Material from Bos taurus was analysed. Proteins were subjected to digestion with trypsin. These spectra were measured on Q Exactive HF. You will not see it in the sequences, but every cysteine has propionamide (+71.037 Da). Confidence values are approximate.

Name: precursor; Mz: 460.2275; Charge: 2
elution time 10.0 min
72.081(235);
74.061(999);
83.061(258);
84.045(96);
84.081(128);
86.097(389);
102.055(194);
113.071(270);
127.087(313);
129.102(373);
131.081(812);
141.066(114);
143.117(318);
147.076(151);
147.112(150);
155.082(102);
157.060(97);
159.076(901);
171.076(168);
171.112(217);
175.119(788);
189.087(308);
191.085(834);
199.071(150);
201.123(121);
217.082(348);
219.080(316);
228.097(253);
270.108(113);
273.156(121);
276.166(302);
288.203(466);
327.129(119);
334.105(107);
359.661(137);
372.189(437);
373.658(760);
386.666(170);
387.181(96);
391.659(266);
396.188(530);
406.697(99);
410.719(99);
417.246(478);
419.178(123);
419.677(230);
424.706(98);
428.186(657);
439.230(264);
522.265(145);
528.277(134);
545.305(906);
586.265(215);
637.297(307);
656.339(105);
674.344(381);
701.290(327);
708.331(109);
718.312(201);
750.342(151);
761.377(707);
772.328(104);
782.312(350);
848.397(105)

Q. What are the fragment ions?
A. 175.119 y1 | 288.203 y2 | 417.246 y3 | 545.305 y4 | 273.156 y4++ | 674.344 y5 | 761.377 y6 | 424.706 y7++ | 159.076 b2 | 528.277 y4-NH3 | 656.339 y5-H2O | 372.189 y6-H2O++ | 141.066 b2-H2O | 228.097 b3-H2O | 131.081 a2 | 84.045 Imm-E-H2O | 86.097 Imm-L/I | 102.055 Imm-E

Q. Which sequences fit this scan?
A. ASSEQELR
Conf.: 0.99

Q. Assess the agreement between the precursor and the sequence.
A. The m/z calculates to 460.2276, so the error is -0.2 ppm.

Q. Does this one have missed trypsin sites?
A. Zero.

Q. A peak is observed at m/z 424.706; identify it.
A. m/z 424.706 is assigned as y7++, that is, the last 7 residues (SSEQELR), charge 2+.

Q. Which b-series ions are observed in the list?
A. b2.